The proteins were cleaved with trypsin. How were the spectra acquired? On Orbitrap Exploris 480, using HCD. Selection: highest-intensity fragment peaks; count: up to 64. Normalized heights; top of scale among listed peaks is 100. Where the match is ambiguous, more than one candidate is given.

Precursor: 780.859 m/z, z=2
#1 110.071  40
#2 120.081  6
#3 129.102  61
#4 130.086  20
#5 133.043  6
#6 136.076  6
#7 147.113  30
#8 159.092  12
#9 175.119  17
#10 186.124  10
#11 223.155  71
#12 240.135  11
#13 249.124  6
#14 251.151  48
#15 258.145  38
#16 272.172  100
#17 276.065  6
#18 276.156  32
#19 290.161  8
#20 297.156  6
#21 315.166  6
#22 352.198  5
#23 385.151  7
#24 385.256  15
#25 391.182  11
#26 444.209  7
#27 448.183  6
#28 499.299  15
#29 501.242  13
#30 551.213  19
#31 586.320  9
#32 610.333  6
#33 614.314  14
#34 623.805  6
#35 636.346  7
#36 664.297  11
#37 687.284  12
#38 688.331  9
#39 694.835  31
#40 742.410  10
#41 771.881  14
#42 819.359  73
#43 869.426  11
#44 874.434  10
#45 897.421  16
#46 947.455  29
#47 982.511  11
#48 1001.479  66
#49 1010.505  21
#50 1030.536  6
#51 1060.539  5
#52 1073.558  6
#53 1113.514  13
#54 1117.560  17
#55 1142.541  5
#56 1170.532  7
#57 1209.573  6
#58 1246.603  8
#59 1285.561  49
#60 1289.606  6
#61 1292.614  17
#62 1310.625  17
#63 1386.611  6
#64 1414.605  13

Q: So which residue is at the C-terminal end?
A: Lysine, symbol K.

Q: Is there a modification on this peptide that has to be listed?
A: Yes, this peptide has carbamidomethylation on C10.

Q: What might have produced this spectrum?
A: GDGWDRPILC[Carbamidomethyl]DEK - 0.99

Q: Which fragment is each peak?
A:
129.102,y_1-H2O
130.086,y_1-NH3
133.043,imm C(cam)
147.113,y_1
159.092,imm W
258.145,y_2-H2O
276.156,y_2
391.182,y_3
551.213,y_4
664.297,y_5
687.284,b_6
694.835,y_11++
869.426,a_8
874.434,y_7
897.421,b_8
982.511,a_9
1010.505,b_9
1030.536,y_8
1142.541,a_10
1170.532,b_10
1285.561,b_11
1386.611,a_12
1414.605,b_12

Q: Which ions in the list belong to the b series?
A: b6, b8, b9, b10, b11 and b12.